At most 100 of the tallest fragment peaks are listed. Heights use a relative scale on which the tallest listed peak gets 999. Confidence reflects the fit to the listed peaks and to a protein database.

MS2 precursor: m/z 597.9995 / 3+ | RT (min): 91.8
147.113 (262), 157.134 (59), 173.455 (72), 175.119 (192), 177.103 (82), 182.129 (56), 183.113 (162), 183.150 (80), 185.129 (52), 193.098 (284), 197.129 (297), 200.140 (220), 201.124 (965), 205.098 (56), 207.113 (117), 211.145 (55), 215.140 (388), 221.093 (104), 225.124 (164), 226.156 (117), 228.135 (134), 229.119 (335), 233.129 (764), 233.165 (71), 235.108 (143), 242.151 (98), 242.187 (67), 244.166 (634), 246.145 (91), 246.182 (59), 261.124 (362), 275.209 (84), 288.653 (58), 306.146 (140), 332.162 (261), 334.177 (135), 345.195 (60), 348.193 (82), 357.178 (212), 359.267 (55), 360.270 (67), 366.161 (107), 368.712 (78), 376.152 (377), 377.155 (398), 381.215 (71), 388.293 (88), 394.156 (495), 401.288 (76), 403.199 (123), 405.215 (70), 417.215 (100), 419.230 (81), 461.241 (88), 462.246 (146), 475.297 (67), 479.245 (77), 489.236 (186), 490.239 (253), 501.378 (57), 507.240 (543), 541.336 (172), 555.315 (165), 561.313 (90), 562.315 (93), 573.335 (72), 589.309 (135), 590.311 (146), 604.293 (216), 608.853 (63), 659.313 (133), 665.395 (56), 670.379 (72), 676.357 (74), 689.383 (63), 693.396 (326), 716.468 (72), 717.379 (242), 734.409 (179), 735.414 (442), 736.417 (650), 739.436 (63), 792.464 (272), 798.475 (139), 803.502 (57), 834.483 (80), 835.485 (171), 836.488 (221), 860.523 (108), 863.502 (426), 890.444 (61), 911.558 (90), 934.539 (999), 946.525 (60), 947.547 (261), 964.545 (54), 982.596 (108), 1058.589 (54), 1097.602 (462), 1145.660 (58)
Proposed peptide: ELGYLAYAIKEPTVPK (prob. 90%)
PTMs: none; Elemental formula: C85H134N18O24; Mass error: -2.9 ppm; Matched intensity: 13%; Cleavages seen: 10 of 15; Observed mass: 1790.977 Da; Order not shown by the fragments: E1-Y4, P12-V14
Annotated peaks:
y2 244.166
a2 215.140
y1 147.113
y5 541.336
b2-18 225.124
y7 798.475
y2-18 226.156
y9 982.596
y8 911.558
y10^2+ 573.335
y6 670.379
y11^2+ 608.853
y10 1145.660
y12^2+ 665.395

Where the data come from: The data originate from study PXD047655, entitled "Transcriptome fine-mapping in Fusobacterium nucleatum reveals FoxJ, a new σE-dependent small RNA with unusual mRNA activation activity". Taxon: Fusobacterium nucleatum subsp. nucleatum ATCC 23726. The sample: strain: ATCC 23726; material: cells; genome: NZ_CP028109.1. The peptides result from digestion with trypsin. Instrument: Orbitrap Fusion; fragmentation: HCD.